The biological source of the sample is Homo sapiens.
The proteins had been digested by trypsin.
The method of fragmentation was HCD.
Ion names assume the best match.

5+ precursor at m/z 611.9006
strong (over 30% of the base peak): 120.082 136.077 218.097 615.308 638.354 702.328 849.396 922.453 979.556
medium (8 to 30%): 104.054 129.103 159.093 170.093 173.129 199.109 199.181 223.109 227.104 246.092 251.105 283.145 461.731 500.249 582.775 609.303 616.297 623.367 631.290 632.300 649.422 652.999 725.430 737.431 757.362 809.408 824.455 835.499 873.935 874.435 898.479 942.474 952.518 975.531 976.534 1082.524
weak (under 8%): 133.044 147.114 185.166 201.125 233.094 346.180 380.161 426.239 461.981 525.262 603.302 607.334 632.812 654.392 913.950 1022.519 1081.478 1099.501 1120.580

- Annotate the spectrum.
  - y1 +K, 147.114
- y5, 623.367
- y8 +SST, 898.479
- y13++, 809.408
- y14++ +E, 873.935
- y15++ +P, 922.453
- y15+++, 615.308
- y16+++ +L, 652.999
- y17++ +S, 1022.519
- b4, 500.249
- b5 +M, 631.290
- b6 +A, 702.328
- b7 +F, 849.396
- b9 +YS, 1099.501
- y1-H2O, 129.103
- y15-NH3++, 913.950
- b9-H2O, 1081.478
- SL-CO internal, 173.129
- TP internal, 199.109
- SL internal, 201.125
- YS-CO internal, 223.109
- PE internal, 227.104
- YS-H2O internal, 233.094
- YS internal, 251.105
- imm M, 104.054
- imm F, 120.082
- imm Y, 136.077
- imm W, 159.093
- y14++ isotope, 874.435

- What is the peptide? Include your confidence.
  NKQEMAFYSLPEFEEWKSSTPNHKK
How sure: 0.99